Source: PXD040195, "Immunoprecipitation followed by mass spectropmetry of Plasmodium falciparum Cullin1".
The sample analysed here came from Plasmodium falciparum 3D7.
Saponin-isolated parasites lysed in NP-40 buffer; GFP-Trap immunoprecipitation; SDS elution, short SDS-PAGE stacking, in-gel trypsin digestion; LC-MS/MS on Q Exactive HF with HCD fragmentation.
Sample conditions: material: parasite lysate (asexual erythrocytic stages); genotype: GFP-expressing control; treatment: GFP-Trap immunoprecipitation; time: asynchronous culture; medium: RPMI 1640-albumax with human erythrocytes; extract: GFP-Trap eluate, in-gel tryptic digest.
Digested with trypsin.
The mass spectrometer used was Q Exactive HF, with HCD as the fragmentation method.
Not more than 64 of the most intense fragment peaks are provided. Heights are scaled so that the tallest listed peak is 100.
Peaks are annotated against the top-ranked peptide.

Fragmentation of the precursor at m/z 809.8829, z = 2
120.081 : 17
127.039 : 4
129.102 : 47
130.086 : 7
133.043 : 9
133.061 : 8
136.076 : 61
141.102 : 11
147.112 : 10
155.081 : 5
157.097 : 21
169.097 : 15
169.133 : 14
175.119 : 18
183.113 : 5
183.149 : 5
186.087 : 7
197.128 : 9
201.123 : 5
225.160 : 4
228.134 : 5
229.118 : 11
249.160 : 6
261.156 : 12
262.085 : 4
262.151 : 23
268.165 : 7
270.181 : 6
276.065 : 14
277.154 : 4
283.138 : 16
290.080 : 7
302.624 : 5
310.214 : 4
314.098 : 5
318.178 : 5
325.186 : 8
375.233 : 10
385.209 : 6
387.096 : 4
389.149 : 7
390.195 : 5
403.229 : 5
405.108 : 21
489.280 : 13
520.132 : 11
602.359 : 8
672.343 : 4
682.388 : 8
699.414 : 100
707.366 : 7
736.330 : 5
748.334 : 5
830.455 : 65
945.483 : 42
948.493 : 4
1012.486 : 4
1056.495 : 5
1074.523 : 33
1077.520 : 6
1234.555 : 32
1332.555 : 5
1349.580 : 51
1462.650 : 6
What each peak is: [(175.119, "y1"), (262.151, "y2"), (375.233, "y3"), (489.280, "y4"), (602.359, "y5"), (699.414, "y6"), (830.455, "y7"), (945.483, "y8"), (1074.523, "y9"), (1234.555, "y10"), (1349.580, "y11"), (157.097, "b2"), (270.181, "b3"), (385.209, "b4"), (682.388, "y6-NH3"), (1332.555, "y11-NH3"), (129.102, "a2"), (183.113, "int(IS-H2O)"), (201.123, "int(IS)"), (228.134, "int(LN)"), (229.118, "int(ID)"), (262.085, "int(C(cam)E-CO)"), (276.065, "int(DC(cam))"), (290.080, "int(C(cam)E)"), (325.186, "int(PLN)"), (387.096, "int(DC(cam)E-H2O)"), (389.149, "int(IDC(cam))"), (405.108, "int(DC(cam)E)"), (520.132, "int(DC(cam)ED)"), (133.043, "Imm-C(cam)")]
Best match: GVIDC(cam)EDMPLNISR 99%
Mods: carbamidomethylation on C5
Formula: C66H111N19O24S2
Species: Plasmodium falciparum